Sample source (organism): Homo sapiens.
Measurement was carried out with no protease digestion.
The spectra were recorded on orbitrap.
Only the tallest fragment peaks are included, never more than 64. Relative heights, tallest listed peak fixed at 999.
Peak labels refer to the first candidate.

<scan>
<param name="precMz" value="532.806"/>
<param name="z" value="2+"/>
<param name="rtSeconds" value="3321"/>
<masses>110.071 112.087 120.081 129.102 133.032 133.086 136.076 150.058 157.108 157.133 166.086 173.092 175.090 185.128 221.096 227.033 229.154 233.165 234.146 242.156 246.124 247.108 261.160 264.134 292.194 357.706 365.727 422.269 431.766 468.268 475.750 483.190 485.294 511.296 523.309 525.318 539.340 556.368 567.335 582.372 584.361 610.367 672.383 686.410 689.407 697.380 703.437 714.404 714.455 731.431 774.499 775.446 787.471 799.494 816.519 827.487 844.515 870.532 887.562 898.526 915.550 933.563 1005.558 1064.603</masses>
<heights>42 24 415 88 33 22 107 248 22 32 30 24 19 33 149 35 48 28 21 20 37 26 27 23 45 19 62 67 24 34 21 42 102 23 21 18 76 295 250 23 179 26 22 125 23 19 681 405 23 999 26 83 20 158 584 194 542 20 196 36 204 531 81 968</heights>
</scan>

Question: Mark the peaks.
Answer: 150.06 -> y1+ +M, 221.10 -> y2+ +A, 485.29 -> b4+, 584.36 -> b5+ +V, 731.43 -> b6+ +F, 844.52 -> b7+ +L, 915.55 -> b8+ +A, 468.27 -> b4-NH3+, 234.15 -> b4-H2O++, 567.34 -> b5-NH3+, 714.40 -> b6-NH3+, 357.71 -> b6-NH3++, 827.49 -> b7-NH3+, 898.53 -> b8-NH3+, 556.37 -> a5+, 703.44 -> a6+, 816.52 -> a7+, 887.56 -> a8+, 1064.60 -> precursor+, 157.13 -> internal LA-CO, 173.09 -> internal AT, 185.13 -> internal LA, 233.17 -> internal FL-CO, 261.16 -> internal FL, 112.09 -> imm R-NH3, 120.08 -> imm F

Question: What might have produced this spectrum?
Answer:
  RRATVFLAM | 0.99

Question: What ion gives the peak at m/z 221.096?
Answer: The m/z 221.096 peak is y2+, meaning the last 2 residues (AM), charge 1+.

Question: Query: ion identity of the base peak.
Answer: The ion b6+ accounts for m/z 731.431: the first 6 residues (RRATVF), charge 1+.

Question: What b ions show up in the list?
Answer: b4, b5, b6, b7 and b8.